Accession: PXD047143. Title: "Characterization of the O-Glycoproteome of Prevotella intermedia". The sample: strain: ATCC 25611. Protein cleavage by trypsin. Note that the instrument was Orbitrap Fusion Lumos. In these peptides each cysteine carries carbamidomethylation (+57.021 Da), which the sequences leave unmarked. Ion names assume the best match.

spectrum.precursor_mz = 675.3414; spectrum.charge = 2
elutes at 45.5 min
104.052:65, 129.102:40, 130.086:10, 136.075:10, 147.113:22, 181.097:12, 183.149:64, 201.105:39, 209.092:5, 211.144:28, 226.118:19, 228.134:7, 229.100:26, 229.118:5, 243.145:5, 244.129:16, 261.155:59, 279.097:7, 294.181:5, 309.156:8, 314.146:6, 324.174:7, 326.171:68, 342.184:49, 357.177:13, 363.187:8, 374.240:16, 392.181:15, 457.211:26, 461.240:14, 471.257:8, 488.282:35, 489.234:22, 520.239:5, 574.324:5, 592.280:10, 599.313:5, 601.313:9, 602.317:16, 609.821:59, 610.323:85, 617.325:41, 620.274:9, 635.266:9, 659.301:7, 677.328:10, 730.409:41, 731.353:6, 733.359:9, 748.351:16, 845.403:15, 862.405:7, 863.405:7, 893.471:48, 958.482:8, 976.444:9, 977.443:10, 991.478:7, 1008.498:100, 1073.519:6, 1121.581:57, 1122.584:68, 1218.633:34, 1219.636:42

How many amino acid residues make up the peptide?
Residue count: 11.

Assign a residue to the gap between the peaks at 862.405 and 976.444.
A difference of 114.039 is observed; it matches asparagine (N), residue mass 114.043.

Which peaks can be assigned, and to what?
104.052 Imm-M, 129.102 y1-H2O, 130.086 y1-NH3, 136.075 Imm-Y, 147.113 y1, 183.149 PL-CO internal, 201.105 a2, 211.144 PL internal, 228.134 NI internal, 229.100 b2, 229.118 LD internal, 243.145 y2-H2O, 244.129 y2-NH3, 261.155 y2, 279.097 DY internal, 324.174 b3-H2O, 326.171 PLD internal, 342.184 b3, 357.177 LEN internal, 374.240 y3, 392.181 LDY internal, 457.211 b4, 471.257 y4-NH3, 488.282 y4, 489.234 PLDY internal, 520.239 YLEN internal, 592.280 a5, 599.313 y5-H2O, 601.313 y10-NH3 2+, 602.317 PLDYL internal, 609.821 y10 2+, 610.323 y10 2+ isotope, 617.325 y5, 620.274 b5, 730.409 y6, 733.359 b6, 862.405 b7, 863.405 b7 isotope, 893.471 y7, 976.444 b8, 977.443 b8 isotope, 991.478 y8-NH3, 1008.498 y8, 1121.581 y9, 1122.584 y9 isotope, 1218.633 y10, 1219.636 y10 isotope

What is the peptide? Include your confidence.
  MPLDYLENINK, 99%

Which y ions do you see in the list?
y1, y2, y3, y4, y5, y6, y7, y8, y9 and y10.

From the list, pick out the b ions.
b2, b3, b4, b5, b6, b7 and b8.

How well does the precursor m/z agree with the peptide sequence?
The calculated m/z comes out at 675.3421, for an error of -1.1 ppm.

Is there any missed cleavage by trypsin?
There are none.